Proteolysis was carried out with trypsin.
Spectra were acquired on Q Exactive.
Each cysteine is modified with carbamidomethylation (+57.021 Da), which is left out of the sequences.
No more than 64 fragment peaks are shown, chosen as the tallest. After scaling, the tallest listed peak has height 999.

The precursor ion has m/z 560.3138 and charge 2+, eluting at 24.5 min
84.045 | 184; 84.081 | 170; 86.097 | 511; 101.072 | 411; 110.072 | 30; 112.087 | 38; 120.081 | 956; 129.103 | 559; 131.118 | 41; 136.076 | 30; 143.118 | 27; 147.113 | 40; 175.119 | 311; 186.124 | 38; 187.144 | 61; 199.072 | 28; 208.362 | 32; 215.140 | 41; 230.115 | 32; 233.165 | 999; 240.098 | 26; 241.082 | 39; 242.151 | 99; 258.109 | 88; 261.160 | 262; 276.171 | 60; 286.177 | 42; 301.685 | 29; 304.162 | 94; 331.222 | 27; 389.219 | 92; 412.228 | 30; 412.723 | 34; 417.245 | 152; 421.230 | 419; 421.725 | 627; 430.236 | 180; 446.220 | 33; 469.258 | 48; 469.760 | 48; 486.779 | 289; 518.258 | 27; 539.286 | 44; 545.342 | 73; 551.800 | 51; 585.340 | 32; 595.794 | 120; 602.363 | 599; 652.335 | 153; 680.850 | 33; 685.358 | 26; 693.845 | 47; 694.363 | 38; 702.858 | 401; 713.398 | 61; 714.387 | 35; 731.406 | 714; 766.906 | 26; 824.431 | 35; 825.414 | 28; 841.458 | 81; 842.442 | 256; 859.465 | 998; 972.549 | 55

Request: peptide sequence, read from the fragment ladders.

Neutral precursor mass: 1118.613 Da, from m/z 560.3138 at charge 2+.

y series from the C-terminal end, starting value H2O + H+ (19.018):
y1 175.119: +156.101 = R
y2 304.162: +129.043 = E
y3 417.245: +113.083 = L/I
y4 545.342: +128.097 = K
y5 602.363: +57.021 = G
y6 731.406: +129.043 = E
y7 859.465: +128.059 = Q
y8 972.549: +113.084 = L/I
MH+ minus the last y ion: 147.07 = F

b ions, from the N-terminus, starting at a proton (1.007):
b2 261.160: +260.153 = a mass that would fit F + L/I
b3 389.219: +128.059 = Q
b4 518.258: +129.039 = E

The matched peptide is FLQEGKIER, calculated mass 1118.608 Da. These steps cannot tell L from I.

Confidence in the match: 0.99
Peak labels: 84.045 is immonium E-H2O; 84.081 is immonium K-NH3; 86.097 is immonium L/I; 101.072 is immonium Q; 112.087 is immonium R-NH3; 120.081 is immonium F; 175.119 is y1+; 186.124 is internal GK; 230.115 is internal QE-CO; 233.165 is a2+; 240.098 is internal QE-H2O; 242.151 is internal LQ; 258.109 is internal QE; 261.160 is b2+; 301.685 is y5++; 304.162 is y2+; 389.219 is b3+; 417.245 is y3+; 421.230 is y7-H2O++; 421.725 is y7-NH3++; 430.236 is y7++; 486.779 is y8++; 518.258 is b4+; 545.342 is y4+; 551.800 is precursor-NH3++; 585.340 is y5-NH3+; 602.363 is y5+; 713.398 is y6-H2O+; 731.406 is y6+; 841.458 is y7-H2O+; 842.442 is y7-NH3+; 859.465 is y7+; 972.549 is y8+